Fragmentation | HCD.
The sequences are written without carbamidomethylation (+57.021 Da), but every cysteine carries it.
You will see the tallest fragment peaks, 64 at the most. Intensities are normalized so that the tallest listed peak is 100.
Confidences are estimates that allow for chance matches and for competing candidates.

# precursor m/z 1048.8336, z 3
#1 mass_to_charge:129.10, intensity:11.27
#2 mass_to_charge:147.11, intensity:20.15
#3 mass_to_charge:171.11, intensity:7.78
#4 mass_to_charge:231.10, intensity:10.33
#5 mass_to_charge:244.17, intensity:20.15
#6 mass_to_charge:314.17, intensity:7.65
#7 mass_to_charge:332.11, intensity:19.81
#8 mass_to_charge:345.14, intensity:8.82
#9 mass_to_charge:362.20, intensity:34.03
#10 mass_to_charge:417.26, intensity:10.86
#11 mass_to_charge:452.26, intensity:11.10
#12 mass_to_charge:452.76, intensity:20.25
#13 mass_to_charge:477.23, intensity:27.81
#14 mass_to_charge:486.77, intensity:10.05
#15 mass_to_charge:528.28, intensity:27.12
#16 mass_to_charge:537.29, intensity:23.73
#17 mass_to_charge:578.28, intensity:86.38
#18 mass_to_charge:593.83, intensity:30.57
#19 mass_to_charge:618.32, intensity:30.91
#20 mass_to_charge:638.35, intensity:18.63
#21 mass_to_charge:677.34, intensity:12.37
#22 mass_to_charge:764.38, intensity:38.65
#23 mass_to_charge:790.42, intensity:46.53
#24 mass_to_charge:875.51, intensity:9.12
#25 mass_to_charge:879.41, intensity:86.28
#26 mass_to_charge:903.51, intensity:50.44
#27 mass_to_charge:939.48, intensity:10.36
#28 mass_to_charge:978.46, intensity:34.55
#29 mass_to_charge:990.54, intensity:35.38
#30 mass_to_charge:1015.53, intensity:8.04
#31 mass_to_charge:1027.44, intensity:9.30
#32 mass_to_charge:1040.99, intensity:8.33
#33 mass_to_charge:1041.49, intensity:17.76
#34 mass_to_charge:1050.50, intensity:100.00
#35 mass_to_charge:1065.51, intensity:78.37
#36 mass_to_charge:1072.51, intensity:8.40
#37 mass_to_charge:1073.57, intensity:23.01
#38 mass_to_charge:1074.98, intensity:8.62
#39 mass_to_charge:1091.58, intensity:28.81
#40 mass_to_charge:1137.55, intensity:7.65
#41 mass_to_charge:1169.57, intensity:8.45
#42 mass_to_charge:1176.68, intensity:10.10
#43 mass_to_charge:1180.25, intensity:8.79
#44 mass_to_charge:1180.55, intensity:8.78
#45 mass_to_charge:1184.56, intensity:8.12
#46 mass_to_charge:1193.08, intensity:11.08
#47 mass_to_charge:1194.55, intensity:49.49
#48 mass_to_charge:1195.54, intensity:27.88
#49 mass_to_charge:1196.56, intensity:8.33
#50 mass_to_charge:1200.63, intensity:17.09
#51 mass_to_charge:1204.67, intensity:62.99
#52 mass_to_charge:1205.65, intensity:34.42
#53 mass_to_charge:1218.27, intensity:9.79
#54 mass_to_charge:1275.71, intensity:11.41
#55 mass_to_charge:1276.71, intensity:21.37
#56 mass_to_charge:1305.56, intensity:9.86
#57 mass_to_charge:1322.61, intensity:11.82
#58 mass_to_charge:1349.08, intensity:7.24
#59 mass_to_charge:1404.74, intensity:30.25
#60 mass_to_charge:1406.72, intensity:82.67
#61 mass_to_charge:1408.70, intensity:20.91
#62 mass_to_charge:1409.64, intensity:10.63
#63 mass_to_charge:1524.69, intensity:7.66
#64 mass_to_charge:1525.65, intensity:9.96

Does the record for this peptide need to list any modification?
No modification to report.

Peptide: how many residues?
It has 29 residues.

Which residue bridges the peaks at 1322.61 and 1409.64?
The peaks are 87.03 apart, matching serine (S) with residue mass 87.03.

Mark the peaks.
147.11 = y1 +K; 362.20 = y3 +SQ; 477.23 = y4 +D; 578.28 = y5 +T; 677.34 = y6 +V; 764.38 = y7 +S; 879.41 = y8 +D; 978.46 = y9 +V; 1065.51 = y10 +S; 1194.55 = y11 +E; 1322.61 = y12 +Q; 1409.64 = y13 +S; 1524.69 = y14 +D; 1027.44 = y19 2+; 417.26 = b3 +RLF; 790.42 = b7; 903.51 = b8 +I; 452.26 = b8 2+; 990.54 = b9 +S; 1091.58 = b10 +T; 1204.67 = b11 +I; 1275.71 = b12 +A; 638.35 = b12 2+; 1404.74 = b13 +E; 129.10 = y1-H2O; 486.77 = b9-H2O 2+; 1073.57 = b10-H2O; 537.29 = b10-H2O 2+; 593.83 = b11-H2O 2+; 875.51 = a8; 1176.68 = a11; 314.17 = int. IAE; 332.11 = int. SED

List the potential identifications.
* RLFSGTQISTIAESEDSQESVDSVTDSQK: 0.99

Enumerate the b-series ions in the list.
b3, b7, b8, b9, b10, b11, b12 and b13.

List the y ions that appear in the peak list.
y1, y3, y4, y5, y6, y7, y8, y9, y10, y11, y12, y13, y14 and y19.

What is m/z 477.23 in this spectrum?
m/z 477.23 = y4; the last 4 residues (DSQK), charge 1+.